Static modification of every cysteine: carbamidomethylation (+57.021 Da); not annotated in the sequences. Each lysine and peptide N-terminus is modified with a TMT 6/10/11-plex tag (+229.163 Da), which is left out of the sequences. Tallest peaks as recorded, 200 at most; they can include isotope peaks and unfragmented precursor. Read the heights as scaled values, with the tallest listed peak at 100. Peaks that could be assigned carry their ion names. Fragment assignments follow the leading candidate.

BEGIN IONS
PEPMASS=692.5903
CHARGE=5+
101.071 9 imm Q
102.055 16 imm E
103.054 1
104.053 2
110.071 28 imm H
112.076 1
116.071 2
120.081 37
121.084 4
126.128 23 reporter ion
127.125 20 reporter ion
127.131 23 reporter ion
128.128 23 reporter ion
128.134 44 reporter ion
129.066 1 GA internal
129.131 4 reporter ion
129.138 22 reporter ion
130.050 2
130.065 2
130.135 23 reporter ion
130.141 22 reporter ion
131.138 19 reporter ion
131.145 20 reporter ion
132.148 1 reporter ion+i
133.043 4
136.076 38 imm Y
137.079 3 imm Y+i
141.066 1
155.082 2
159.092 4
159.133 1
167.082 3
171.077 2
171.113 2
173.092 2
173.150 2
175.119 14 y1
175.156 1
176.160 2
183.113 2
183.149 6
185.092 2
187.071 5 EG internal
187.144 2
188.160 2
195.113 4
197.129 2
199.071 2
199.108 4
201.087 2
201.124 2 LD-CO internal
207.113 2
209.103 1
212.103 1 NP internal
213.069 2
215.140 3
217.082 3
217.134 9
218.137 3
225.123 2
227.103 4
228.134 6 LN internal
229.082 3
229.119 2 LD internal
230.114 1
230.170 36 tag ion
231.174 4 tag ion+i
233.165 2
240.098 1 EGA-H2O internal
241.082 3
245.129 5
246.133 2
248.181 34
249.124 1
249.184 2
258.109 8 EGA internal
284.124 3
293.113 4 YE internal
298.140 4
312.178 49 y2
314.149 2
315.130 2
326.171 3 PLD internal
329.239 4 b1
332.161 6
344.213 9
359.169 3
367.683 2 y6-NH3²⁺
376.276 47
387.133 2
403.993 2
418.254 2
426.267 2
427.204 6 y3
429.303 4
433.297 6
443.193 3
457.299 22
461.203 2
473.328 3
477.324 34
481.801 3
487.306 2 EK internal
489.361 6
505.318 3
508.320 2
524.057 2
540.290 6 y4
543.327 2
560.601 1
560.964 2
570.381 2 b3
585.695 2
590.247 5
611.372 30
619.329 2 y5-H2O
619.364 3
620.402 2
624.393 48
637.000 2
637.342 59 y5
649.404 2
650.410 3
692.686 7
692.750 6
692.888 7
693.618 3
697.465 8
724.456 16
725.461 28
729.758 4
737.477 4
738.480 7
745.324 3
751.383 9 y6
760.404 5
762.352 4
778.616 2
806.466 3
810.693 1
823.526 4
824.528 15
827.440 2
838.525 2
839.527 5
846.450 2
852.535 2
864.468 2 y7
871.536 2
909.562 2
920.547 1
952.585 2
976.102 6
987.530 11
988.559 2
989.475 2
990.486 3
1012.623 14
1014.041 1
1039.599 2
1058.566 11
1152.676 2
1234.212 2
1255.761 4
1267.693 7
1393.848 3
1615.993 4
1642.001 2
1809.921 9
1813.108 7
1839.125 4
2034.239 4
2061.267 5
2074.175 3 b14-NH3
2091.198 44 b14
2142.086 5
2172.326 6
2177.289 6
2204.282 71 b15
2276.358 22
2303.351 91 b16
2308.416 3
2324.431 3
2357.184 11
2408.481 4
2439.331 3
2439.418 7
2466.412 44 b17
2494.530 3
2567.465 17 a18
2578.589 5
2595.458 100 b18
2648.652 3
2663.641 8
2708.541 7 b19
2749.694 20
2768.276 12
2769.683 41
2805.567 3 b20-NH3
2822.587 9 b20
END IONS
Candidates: {"VLQIEKEGAIHREELVYELNPLDHR": "95%"}
Modifications: only the fixed ones
Calculated mass: 3457.9087 Da
Error: +1.8 ppm
Explained intensity: 52%
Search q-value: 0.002

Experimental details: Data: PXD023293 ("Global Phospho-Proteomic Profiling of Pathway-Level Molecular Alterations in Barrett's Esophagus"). The sample analysed here came from Homo sapiens. Sample details: material: esophageal biopsy; multiplexed: Barrett's esophagus, paired adjacent normal and non-Barrett's control biopsies. The proteins were cleaved with trypsin. These spectra were measured on Q Exactive HF-X. Multiply charged fragments may be listed at their singly charged m/z, since the data were charge-deconvoluted.